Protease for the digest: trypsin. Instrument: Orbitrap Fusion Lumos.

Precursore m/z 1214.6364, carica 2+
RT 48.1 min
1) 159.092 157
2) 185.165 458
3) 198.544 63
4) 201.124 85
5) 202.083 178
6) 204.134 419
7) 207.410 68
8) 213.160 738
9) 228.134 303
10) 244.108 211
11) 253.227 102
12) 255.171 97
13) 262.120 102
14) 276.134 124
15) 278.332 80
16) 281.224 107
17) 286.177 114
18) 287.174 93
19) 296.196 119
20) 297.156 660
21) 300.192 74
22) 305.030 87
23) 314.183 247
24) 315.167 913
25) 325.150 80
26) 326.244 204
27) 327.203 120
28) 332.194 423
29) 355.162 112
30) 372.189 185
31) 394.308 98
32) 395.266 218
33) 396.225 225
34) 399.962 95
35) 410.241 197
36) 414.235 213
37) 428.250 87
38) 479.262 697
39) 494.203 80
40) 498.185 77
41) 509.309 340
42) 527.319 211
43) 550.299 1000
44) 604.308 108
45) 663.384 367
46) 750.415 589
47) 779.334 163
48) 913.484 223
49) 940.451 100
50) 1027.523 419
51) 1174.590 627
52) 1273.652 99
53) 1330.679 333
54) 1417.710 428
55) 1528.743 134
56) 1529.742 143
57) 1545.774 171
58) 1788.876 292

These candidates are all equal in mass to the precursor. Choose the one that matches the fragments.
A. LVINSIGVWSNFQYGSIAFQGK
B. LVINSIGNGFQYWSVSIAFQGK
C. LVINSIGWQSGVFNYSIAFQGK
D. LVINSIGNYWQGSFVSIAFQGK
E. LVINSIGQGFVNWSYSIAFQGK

C, that is, LVINSIGWQSGVFNYSIAFQGK. Series b and y, matched ions: 10 for A, 10 for B, 17 for C, 10 for D and 11 for E.

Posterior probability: 0.99
Ion assignments: 159.092: imm W; 185.165: a2+; 201.124: internal-SI; 202.083: internal-NS; 204.134: y2+; 213.160: b2+; 228.134: internal-IN; 244.108: internal-GW; 262.120: internal-FN; 276.134: internal-FQ; 314.183: y3-H2O+; 315.167: y3-NH3+; 326.244: b3+; 327.203: internal-VIN; 332.194: y3+; 372.189: internal-NSIG; 414.235: internal-VINS; 428.250: internal-INSI; 479.262: y4+; 509.309: b5-H2O+; 527.319: b5+; 550.299: y5+; 663.384: y6+; 750.415: y7+; 913.484: y8+; 1027.523: y9+; 1174.590: y10+; 1273.652: y11+; 1330.679: y12+; 1417.710: y13+; 1528.743: y14-NH3+; 1529.742: y14-NH3+ M+1; 1545.774: y14+; 1788.876: y16+